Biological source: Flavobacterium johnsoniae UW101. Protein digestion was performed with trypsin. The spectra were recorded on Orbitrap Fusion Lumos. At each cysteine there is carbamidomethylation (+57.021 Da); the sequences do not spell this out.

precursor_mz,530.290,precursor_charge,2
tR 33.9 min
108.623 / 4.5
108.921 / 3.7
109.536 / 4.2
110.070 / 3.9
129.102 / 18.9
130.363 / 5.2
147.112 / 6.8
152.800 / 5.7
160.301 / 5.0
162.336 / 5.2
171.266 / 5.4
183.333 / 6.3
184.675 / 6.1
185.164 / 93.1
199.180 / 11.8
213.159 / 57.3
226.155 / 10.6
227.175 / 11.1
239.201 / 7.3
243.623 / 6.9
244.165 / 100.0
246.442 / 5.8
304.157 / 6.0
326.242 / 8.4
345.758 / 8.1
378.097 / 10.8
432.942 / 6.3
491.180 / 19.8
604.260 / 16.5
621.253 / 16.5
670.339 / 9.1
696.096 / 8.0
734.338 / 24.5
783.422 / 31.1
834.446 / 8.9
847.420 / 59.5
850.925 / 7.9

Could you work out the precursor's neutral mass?
1058.565 Da, obtained as 2 × (m/z − 1.00728).

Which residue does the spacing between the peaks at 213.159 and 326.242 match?
The peaks are 113.083 apart, matching leucine or isoleucine (L/I) with residue mass 113.084.

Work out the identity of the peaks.
147.11 (y1); 244.17 (y2); 621.25 (y5); 734.34 (y6); 847.42 (y7); 213.16 (b2); 326.24 (b3); 129.10 (y1-18); 226.16 (y2-18); 670.34 (y6-64); 783.42 (y7-64); 185.16 (a2); 199.18 (int. LL-28); 227.18 (int. LL); 378.10 (int. M(+15.99)DD); 491.18 (int. LM(+15.99)DD)

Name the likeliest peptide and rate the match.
{"VLLLM(+15.99)DDPK": 0.99}

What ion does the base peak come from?
That peak, m/z 244.165, is y2: the last 2 residues (PK), charge 1+.

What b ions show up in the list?
b2 and b3.

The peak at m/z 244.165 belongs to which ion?
Peak at m/z 244.165, assigned y2: the last 2 residues (PK), charge 1+.

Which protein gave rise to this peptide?
Hypothetical lipoprotein (Fjoh_5055, A5F9R8), residues 120 to 128.